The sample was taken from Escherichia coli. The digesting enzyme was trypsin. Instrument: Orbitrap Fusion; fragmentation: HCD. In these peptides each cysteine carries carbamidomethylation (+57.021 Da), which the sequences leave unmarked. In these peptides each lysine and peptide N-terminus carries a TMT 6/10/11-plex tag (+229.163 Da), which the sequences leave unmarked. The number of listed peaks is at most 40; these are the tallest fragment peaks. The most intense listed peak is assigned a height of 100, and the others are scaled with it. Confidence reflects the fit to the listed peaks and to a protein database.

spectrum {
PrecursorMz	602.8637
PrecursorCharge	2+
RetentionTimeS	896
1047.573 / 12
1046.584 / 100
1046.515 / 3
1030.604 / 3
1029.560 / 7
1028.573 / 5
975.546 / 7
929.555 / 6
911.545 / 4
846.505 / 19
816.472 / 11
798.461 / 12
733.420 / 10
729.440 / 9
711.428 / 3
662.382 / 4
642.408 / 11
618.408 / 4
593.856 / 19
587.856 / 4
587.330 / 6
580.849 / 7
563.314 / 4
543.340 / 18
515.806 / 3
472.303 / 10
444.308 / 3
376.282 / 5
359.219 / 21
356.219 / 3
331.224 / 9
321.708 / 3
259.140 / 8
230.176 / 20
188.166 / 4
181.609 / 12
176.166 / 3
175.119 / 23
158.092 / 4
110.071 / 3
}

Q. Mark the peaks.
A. 175.119 (y1); 359.219 (b1); 846.505 (y8); 593.856 (precursor-18(2+)); 543.340 (b3); 798.461 (b6-18); 816.472 (b6); 642.408 (b4); 733.420 (y7); 472.303 (b2); 729.440 (b5); 331.224 (a1); 259.140 (y2-17); 929.555 (b7); 911.545 (b7-18); 563.314 (y5); 662.382 (y6); 158.092 (y1-17); 444.308 (a2); 1030.604 (b8); 711.428 (b5-18)

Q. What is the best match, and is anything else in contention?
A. ELAVSSLTR
Confidence in the match: very high, 99%

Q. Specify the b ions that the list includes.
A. b1, b2, b3, b4, b5, b6, b7 and b8.

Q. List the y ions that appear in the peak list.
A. y1, y5, y6, y7 and y8.

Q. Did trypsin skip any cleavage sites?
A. Zero missed sites.

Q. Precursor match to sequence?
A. Theoretical m/z 602.8586; mass error +8.5 ppm.